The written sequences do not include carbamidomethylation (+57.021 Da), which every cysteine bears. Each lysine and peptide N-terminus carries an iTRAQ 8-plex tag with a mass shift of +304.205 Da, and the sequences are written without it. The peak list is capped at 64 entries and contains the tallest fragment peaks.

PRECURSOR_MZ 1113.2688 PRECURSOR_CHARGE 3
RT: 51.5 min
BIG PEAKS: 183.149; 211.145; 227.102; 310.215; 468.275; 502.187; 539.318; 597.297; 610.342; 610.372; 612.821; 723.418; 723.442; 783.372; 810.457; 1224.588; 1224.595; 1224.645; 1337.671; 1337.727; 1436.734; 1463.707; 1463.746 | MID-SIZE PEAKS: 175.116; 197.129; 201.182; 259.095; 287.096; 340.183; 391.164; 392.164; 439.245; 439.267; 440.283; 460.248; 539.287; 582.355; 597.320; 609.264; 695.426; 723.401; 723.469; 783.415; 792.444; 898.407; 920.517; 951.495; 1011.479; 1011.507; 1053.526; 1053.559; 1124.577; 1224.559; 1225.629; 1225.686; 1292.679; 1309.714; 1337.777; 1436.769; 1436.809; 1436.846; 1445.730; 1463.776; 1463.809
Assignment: YAAISQDNGLVPIVEPEILLDGEHGIDR
How sure: very high
PTMs: only the fixed ones; Calculated mass: 3336.7508 Da; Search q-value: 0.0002; Order taken from the database: Q6-D7, N8-G9, L10-V11, P12-E15, P16-I18, G22-E23, G25-D27
Marked peaks: [(783.372, "y7"), (610.342, "b3"), (723.442, "b4"), (1224.595, "b9"), (539.318, "b2"), (1463.746, "y13"), (211.145, "int PI"), (468.275, "b1"), (183.149, "int PI-CO"), (810.457, "b5"), (227.102, "int EP"), (1436.769, "b11"), (1124.577, "y10"), (597.320, "y5"), (1011.479, "y9"), (340.183, "int PEI"), (1053.559, "b7"), (582.355, "a3"), (898.407, "y8"), (1445.730, "y13-H2O"), (460.248, "y4"), (920.517, "b6-H2O"), (951.495, "y17++"), (440.283, "a1"), (287.096, "int DNG"), (175.116, "y1"), (197.129, "int VP"), (792.444, "b5-H2O")]

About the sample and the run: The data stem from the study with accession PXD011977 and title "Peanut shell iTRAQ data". Material from Arachis hypogaea was analysed. Recorded for this sample: run type: fraction series; material: shell; extract: high-pH reversed-phase peptide fraction; itraq channels: mixed treatment conditions. Peptides were generated by digestion with trypsin. MS instrument: TripleTOF 5600.